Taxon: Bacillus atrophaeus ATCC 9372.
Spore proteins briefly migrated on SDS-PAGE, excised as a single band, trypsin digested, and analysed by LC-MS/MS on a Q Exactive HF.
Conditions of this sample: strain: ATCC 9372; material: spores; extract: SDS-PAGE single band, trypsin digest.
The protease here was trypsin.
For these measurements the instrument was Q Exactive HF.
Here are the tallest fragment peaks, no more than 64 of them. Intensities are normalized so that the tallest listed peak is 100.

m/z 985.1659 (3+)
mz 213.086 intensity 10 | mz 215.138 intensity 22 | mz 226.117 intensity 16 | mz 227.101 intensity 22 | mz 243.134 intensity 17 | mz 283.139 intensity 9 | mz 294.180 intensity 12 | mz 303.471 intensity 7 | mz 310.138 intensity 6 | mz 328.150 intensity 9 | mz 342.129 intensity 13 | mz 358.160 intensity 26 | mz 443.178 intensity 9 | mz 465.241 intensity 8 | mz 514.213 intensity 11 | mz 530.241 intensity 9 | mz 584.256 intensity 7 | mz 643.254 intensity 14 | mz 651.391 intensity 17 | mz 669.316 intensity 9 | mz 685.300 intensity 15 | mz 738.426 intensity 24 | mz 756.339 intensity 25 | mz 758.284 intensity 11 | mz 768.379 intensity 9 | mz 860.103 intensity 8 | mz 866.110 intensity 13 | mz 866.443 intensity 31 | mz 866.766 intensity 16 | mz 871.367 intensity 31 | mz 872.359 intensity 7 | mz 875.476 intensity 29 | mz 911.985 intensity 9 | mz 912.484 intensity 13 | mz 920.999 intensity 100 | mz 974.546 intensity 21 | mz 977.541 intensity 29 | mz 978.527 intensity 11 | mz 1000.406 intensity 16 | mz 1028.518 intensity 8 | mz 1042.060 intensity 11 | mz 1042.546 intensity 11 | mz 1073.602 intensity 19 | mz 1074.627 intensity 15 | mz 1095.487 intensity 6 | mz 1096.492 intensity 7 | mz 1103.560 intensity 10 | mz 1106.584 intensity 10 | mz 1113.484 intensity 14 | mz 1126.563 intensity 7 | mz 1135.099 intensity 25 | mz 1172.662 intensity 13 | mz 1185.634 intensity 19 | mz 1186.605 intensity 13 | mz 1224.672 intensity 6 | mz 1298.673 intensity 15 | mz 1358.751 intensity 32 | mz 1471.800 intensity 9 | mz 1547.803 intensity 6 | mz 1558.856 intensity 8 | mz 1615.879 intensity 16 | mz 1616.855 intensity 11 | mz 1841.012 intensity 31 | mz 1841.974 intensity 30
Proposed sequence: IEDPETGEELPQGSIGEVVVHSPFLFK
Certainty: firm
Competing matches: none
PTMs: none
Calculated mass: 2952.4757 Da
Share of listed intensity explained: 77%
Bonds covered: 18 of 26
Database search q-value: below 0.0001
Species: Bacillus atrophaeus
Order not fixed by the main ion series: I1-E2, P4-E5, P11-Q12, S14-I15, G16-E17, P23-L25, F26-K27
Assignments: 213.086 = internal-DP | 215.138 = a_2 | 226.117 = internal-PQ | 227.101 = internal-PE | 243.134 = b_2 | 283.139 = internal-PQG | 294.180 = y_2 | 310.138 = internal-PET-H2O | 328.150 = internal-PET | 342.129 = internal-EDP | 358.160 = b_3 | 443.178 = internal-DPET | 514.213 = internal-PETGE | 584.256 = b_5 | 643.254 = internal-PETGEE | 651.391 = y_5 | 685.300 = b_6 | 738.426 = y_6 | 866.110 = y_24³⁺ | 866.443 = y_24³⁺ isotope | 871.367 = b_8 | 875.476 = y_7 | 911.985 = y_17-H2O²⁺ | 912.484 = y_17-NH3²⁺ | 920.999 = y_17²⁺ | 974.546 = y_8 | 977.541 = y_18²⁺ | 1000.406 = b_9 | 1042.060 = y_19²⁺ | 1073.602 = y_9 | 1095.487 = b_10-H2O | 1096.492 = b_10-H2O isotope | 1106.584 = y_20²⁺ | 1113.484 = b_10 | 1126.563 = y_21-NH3²⁺ | 1135.099 = y_21²⁺ | 1172.662 = y_10 | 1185.634 = y_22²⁺ | 1298.673 = y_24²⁺ | 1358.751 = y_12 | 1558.856 = y_14 | 1615.879 = y_15 | 1841.012 = y_17